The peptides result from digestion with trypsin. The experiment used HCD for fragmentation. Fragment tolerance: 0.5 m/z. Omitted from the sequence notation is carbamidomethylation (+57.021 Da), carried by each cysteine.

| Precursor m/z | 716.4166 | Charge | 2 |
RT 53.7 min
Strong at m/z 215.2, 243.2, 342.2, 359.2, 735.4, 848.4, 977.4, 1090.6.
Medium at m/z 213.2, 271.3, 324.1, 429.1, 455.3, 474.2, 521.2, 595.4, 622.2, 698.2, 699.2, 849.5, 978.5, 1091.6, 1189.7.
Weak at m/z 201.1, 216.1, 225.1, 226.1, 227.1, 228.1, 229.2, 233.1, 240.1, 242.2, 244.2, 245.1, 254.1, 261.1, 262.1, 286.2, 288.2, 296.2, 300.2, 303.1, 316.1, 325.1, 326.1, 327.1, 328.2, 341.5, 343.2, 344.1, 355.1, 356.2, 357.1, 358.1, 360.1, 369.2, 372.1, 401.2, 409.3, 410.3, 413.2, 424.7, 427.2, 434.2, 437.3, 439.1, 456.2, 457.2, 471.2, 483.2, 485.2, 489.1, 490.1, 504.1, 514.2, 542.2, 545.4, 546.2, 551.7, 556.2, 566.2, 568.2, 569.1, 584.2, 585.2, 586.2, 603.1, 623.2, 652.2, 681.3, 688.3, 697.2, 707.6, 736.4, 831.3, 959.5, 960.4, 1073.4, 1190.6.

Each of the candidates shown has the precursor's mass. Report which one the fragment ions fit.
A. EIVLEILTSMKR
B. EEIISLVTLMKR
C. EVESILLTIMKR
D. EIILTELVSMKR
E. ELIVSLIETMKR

Which one? A, EIVLEILTSMKR. Series b and y, matched ions: 19 for A, 6 for B, 6 for C, 9 for D and 11 for E.

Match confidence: 0.99
Assignments: 215.2 = a2; 225.1 = b2-H2O; 243.2 = b2; 303.1 = y2; 324.1 = b3-H2O; 342.2 = b3; 359.2 = y6-H2O^2+; 424.7 = y7^2+; 427.2 = a4; 434.2 = y3; 437.3 = b4-H2O; 455.3 = b4; 521.2 = y4; 556.2 = a5; 566.2 = b5-H2O; 584.2 = b5; 585.2 = b5 isotope; 595.4 = y10^2+; 622.2 = y5; 623.2 = y5 isotope; 707.6 = parent-H2O^2+; 735.4 = y6; 736.4 = y6 isotope; 848.4 = y7; 849.5 = y7 isotope; 959.5 = y8-H2O; 977.4 = y8; 978.5 = y8 isotope; 1090.6 = y9; 1091.6 = y9 isotope; 1189.7 = y10; 1190.6 = y10 isotope